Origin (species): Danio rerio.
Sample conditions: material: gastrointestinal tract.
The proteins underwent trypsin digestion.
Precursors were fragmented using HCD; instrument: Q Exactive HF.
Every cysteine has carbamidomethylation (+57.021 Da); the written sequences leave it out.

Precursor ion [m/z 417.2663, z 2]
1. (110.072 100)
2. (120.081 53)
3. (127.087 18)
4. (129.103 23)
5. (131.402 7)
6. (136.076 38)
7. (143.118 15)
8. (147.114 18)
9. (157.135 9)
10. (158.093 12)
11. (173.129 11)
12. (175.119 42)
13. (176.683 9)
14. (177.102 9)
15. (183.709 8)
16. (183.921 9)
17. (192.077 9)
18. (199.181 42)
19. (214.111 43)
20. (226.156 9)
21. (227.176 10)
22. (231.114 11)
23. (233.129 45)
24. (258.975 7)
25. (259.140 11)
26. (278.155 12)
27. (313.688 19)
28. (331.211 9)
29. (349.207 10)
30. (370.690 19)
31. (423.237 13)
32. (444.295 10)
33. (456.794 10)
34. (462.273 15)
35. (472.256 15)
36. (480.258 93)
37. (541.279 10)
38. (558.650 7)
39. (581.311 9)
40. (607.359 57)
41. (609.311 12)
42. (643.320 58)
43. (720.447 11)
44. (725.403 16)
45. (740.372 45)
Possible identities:
1. LLYLGVR [secure, 98%]
Elemental formula: C40H68N10O9
Precursor mass error: +1.2 ppm
Backbone bonds with an ion: 5 of 6
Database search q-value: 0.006
Source protein: Optic atrophy 3 protein homolog (opa3, Q1L9A2)
Precursor neutral mass: 832.518 Da
Peaks accounted for:
- 607.359: y5
- 199.181: a2
- 175.119: y1
- 136.076: immonium Y
- 158.093: y1-NH3
- 720.447: y6
- 444.295: y4
- 227.176: b2
- 331.211: y3